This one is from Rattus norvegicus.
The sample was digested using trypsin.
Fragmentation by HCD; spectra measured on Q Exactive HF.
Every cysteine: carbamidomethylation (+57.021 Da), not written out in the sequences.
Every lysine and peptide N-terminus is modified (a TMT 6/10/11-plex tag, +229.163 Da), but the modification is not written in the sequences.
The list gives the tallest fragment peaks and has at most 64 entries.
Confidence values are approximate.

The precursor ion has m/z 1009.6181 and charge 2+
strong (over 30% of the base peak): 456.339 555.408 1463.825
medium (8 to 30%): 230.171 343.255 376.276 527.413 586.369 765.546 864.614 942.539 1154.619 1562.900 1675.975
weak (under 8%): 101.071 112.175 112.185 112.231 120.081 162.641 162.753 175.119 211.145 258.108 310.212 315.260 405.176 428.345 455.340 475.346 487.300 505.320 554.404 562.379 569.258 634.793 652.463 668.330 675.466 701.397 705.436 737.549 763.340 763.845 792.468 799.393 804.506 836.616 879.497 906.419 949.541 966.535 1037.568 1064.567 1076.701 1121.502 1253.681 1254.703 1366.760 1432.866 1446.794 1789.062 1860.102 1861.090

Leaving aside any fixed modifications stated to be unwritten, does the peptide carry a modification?
No, there is none to report.

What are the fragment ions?
175.119: y1
487.300: y4
586.369: y5
701.397: y6
942.539: y8
1154.619: y10
1253.681: y11
1366.760: y12
1463.825: y13
1562.900: y14
1675.975: y15
343.255: b1
456.339: b2
555.408: b3
652.463: b4
765.546: b5
864.614: b6
1076.701: b8
1432.866: b11
1446.794: y13-NH3
315.260: a1
428.345: a2
527.413: a3
737.549: a5
836.616: a6
211.145: int PL
310.212: int LVP
569.258: int PDLQD
668.330: int PDLQDV
101.071: Imm-Q
230.171: tag ion

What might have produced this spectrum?
LLVPLVPDLQDVAQLR
Reliability: confident

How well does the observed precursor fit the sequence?
The error is +3.9 ppm, given a calculated m/z of 1009.6142.

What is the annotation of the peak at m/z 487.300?
The m/z 487.300 peak is y4, meaning the last 4 residues (AQLR), charge 1+.

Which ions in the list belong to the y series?
y1, y4, y5, y6, y8, y10, y11, y12, y13, y14 and y15.

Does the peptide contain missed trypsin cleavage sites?
No, none.